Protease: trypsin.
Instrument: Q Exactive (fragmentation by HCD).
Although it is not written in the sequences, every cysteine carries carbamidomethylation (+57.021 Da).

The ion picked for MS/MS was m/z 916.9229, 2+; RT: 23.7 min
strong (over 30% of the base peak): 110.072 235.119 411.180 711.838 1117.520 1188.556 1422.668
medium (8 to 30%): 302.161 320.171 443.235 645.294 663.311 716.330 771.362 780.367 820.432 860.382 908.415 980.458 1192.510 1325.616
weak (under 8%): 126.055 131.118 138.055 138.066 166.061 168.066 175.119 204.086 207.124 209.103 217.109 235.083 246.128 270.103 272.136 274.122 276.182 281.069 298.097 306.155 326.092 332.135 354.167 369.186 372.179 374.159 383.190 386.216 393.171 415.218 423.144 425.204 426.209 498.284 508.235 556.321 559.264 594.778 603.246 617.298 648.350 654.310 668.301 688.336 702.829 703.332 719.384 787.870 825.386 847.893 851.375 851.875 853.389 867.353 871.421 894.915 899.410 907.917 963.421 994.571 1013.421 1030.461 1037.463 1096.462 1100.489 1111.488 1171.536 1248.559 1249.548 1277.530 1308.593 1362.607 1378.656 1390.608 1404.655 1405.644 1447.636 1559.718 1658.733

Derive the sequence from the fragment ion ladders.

With m/z 916.9229 and charge 2+, the precursor has a neutral mass of 1831.831 Da.

y-ion series, C-terminus onward, starting at 19.018 (water plus a proton):
y1 175.119: +156.101 = R
y3 386.216: +211.097 = a gap that fits N + P (order open)
y4 443.235: +57.019 = G
y5 556.321: +113.086 = L/I
y6 719.384: +163.063 = Y
y7 820.432: +101.048 = T
y8 980.458: +160.026 = C(+57.02)
y9 1117.520: +137.062 = H
y10 1188.556: +71.036 = A
y11 1325.616: +137.060 = H
y12 1422.668: +97.052 = P
y13 1559.718: +137.050 = H
Interval from the last y ion to the full peptide (MH+): 273.12 = a gap that fits C(+57.02) + L/I, or S + W (order open)

b ions, from the N-terminus, starting at a proton (1.007):
b2 274.122: +273.115 = a gap that fits C(+57.02) + L/I, or S + W (order open)
b3 411.180: +137.058 = H
b4 508.235: +97.055 = P
b5 645.294: +137.059 = H
b6 716.330: +71.036 = A
b7 853.389: +137.059 = H
b8 1013.421: +160.032 = C(+57.02)
b10 1277.530: +264.109 = a gap that fits T + Y (order open)
b11 1390.608: +113.078 = L/I
b12 1447.636: +57.028 = G
b14 1658.733: +211.097 = a gap that fits N + P (order open)
From the end of the b ladder to the whole peptide (MH+, less water): 156.09 = R

Combined: <273.115>HPHAHCTYLG<211.097>R. These steps give only the mass of each gap. L stands for leucine or isoleucine, which have the same mass.

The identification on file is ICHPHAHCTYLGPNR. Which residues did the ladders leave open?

IC[Carbamidomethyl] accounts for the 273.115 gap (calc. 273.115).
PN accounts for the 211.097 gap (calc. 211.096).
Calculated mass 1831.836 Da; observed 1831.831 Da.

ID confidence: very strong
Peak identities:
110.072 imm. H
175.119 y1
207.124 internal HP-CO
209.103 internal HA
235.119 internal HP
246.128 a2
270.103 internal CH-CO
272.136 y2-NH3
274.122 b2
298.097 internal CH
306.155 internal PHA
369.186 y3-NH3
372.179 internal HPH
383.190 a3
386.216 y3
393.171 b3-H2O
411.180 b3
426.209 y4-NH3
443.235 y4
508.235 b4
556.321 y5
559.264 y9^2
594.778 y10^2
603.246 internal PHAHC
617.298 a5
645.294 b5
654.310 y11-H2O^2
663.311 y11^2
688.336 a6
702.829 y12-H2O^2
703.332 y12-H2O^2 13C
711.838 y12^2
716.330 b6
719.384 y6
771.362 y13-H2O^2
780.367 y13^2
820.432 y7
851.375 y14-H2O^2
851.875 y14-NH3^2
853.389 b7
860.382 y14^2
907.917 parent-H2O^2
908.415 parent-NH3^2
980.458 y8
1013.421 b8
1096.462 b9-H2O
1100.489 y9-NH3
1117.520 y9
1171.536 y10-NH3
1188.556 y10
1277.530 b10
1308.593 y11-NH3
1325.616 y11
1390.608 b11
1404.655 y12-H2O
1405.644 y12-NH3
1422.668 y12
1447.636 b12
1559.718 y13
1658.733 b14